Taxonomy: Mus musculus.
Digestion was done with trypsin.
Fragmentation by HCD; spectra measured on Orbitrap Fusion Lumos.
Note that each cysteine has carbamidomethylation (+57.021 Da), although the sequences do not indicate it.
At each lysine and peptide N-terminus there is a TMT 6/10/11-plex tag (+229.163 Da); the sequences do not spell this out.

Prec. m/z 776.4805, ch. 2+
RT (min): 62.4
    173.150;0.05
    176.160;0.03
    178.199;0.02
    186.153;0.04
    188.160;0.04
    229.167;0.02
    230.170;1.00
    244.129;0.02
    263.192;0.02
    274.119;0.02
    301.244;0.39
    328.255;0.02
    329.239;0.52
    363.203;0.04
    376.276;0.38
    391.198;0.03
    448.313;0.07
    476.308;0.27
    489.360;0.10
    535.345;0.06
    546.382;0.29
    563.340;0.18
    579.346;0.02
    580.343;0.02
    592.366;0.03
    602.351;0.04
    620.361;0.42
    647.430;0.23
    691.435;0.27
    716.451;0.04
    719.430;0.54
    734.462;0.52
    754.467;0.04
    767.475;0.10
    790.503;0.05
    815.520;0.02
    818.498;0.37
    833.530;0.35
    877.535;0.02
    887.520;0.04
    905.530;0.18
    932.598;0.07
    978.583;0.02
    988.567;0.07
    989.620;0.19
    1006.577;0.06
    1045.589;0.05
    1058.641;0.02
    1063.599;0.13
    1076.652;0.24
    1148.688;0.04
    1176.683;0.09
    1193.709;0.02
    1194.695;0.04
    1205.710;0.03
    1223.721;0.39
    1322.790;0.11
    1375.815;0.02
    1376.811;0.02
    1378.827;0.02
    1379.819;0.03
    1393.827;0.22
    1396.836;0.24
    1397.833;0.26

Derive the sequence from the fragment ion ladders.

Precursor m/z 776.4805, charge 2+, neutral mass 1550.946 Da.

In the y series, reading runs from the C-terminus and begins at water plus a proton (19.018):
y1 376.276: +357.258 = K(+229.16)
y2 489.360: +113.084 = L/I
y3 546.382: +57.022 = G
y4 647.430: +101.048 = T
y5 734.462: +87.032 = S
y6 833.530: +99.068 = V
y7 932.598: +99.068 = V
y8 989.620: +57.022 = G
y9 1076.652: +87.032 = S
y10 1223.721: +147.069 = F
Last y ion to MH+: 328.23 = V with the terminal +229.16

The b series goes from the N-terminus, and its starting value is a proton (1.007):
b1 329.239: +328.232 = V with the terminal +229.16
b2 476.308: +147.069 = F
b3 563.340: +87.032 = S
b4 620.361: +57.021 = G
b5 719.430: +99.069 = V
b6 818.498: +99.068 = V
b7 905.530: +87.032 = S
b8 1006.577: +101.047 = T
b9 1063.599: +57.022 = G
b10 1176.683: +113.084 = L/I
From: last b ion; to: whole peptide (MH+ - H2O); difference: 357.26 = K(+229.16)

We match the spectrum to VFSGVVSTGLK, calculated mass 1550.944 Da. The mass differences alone cannot distinguish L from I.

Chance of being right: 0.99
Annotated peaks: intact tag = 230.170; internal-SGV = 244.129; a1+ = 301.244; b1+ = 329.239; y1+ = 376.276; internal-FSGV = 391.198; a2+ = 448.313; b2+ = 476.308; y2+ = 489.360; a3+ = 535.345; y3+ = 546.382; b3+ = 563.340; a4+ = 592.366; b4-H2O+ = 602.351; b4+ = 620.361; y4+ = 647.430; a5+ = 691.435; y5-H2O+ = 716.451; b5+ = 719.430; y5+ = 734.462; p-H2O++ = 767.475; a6+ = 790.503; y6-H2O+ = 815.520; b6+ = 818.498; y6+ = 833.530; a7+ = 877.535; b7-H2O+ = 887.520; b7+ = 905.530; y7+ = 932.598; a8+ = 978.583; b8-H2O+ = 988.567; y8+ = 989.620; b8+ = 1006.577; b9-H2O+ = 1045.589; y9-H2O+ = 1058.641; b9+ = 1063.599; y9+ = 1076.652; a10+ = 1148.688; b10+ = 1176.683; y10-H2O+ = 1205.710; y10+ = 1223.721